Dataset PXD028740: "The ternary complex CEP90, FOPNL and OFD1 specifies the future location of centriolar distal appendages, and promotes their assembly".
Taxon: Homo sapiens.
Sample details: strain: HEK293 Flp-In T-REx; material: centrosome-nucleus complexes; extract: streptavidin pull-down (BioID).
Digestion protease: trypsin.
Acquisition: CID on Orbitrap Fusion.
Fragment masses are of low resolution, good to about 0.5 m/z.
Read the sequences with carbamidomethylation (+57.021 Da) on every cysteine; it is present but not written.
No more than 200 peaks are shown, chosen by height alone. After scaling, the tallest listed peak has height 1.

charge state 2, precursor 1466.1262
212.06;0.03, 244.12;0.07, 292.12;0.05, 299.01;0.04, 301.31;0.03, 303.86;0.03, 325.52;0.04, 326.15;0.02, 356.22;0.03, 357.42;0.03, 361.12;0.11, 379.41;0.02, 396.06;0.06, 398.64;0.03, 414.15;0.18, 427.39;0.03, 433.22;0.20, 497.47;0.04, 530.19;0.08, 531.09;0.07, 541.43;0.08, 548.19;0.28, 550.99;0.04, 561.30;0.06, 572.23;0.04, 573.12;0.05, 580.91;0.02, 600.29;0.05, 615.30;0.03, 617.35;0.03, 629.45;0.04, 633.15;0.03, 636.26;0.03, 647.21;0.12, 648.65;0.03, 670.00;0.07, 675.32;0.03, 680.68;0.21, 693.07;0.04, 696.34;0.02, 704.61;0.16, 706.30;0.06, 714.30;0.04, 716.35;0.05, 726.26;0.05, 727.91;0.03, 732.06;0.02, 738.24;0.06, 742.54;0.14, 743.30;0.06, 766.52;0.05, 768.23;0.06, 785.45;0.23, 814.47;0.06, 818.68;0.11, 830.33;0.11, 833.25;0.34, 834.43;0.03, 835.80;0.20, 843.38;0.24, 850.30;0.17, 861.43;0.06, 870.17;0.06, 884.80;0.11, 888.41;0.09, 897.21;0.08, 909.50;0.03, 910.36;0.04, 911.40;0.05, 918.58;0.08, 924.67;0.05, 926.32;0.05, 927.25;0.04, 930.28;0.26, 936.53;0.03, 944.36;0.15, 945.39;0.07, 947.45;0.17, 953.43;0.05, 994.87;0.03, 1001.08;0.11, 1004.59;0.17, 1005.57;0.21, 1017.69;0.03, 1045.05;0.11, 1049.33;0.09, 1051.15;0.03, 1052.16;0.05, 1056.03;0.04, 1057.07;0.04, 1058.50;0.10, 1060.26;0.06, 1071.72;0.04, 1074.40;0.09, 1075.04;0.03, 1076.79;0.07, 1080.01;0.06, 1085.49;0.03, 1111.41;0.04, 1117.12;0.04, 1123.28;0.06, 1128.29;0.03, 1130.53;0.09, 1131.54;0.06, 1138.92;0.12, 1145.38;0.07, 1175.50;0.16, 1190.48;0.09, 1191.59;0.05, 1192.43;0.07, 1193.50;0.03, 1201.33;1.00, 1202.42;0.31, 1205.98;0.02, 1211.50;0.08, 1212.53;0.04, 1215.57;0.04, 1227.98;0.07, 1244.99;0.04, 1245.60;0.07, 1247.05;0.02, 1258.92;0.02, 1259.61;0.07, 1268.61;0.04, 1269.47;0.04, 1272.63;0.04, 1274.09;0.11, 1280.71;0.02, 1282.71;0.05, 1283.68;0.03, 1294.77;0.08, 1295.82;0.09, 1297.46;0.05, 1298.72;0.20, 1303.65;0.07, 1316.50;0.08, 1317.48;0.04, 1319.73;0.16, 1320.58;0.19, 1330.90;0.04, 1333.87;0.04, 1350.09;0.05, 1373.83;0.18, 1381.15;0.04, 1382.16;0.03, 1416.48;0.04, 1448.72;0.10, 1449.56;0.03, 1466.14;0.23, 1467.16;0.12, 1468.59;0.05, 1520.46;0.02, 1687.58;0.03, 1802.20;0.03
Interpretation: GLSSADPNSDWNAPAEEWGNWVDEER
How sure: 99%
Close rivals: none
Theoretical neutral mass: 2930.2380 Da | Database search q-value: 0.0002 | From protein: Protein LYRIC (MTDH, Q86UE4) | Taxon: Homo sapiens | Peptide ends: one end was not made by the enzyme | Order taken from the database: G1-D6, P7-N8, S9-D10, N12-A15, E24-R26
Ion assignments: 433.22: y3, 548.19: y4, 647.21: y5, 833.25: y6, 947.45: y7, 1004.59: y8, 1190.48: y9, 1319.73: y10, 1448.72: y11, 1201.33: y20++, 742.54: b8, 944.36: b10, 1130.53: b11, 530.19: y4-H2O, 930.28: y7-NH3, 926.32: b10-H2O, 1297.46: b13-H2O, 600.29: a7, 714.30: a8, 834.43: y6 iso1, 945.39: b10 iso1, 1131.54: b11 iso1, 1191.59: y9 iso1, 1449.56: y11 iso1